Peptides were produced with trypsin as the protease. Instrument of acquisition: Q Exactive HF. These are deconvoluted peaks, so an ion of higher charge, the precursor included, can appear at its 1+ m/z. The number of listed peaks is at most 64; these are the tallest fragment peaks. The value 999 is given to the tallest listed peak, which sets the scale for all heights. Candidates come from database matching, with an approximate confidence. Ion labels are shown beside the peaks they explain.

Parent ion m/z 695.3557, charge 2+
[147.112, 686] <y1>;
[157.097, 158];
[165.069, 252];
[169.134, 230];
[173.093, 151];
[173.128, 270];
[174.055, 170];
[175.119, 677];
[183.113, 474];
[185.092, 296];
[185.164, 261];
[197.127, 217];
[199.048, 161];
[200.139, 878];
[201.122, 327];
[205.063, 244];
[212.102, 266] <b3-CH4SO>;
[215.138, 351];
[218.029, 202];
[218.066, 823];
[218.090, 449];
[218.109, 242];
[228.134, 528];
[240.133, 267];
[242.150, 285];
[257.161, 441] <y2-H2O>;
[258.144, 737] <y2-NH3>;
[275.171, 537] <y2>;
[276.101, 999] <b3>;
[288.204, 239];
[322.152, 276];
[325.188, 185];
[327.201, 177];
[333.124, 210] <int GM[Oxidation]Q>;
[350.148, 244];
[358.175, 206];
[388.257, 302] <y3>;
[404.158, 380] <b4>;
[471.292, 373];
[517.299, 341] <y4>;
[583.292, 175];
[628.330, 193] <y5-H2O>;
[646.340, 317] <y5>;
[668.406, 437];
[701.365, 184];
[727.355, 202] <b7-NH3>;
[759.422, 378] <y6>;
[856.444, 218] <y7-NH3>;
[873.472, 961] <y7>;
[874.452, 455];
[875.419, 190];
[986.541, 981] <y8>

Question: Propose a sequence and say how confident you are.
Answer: AGM[Oxidation]QLNLEELQK, 99%

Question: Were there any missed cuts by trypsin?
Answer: No site was missed.

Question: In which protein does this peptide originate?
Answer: Golgin subfamily A member 2 (GOLGA2, Q08379), residues 329 to 340.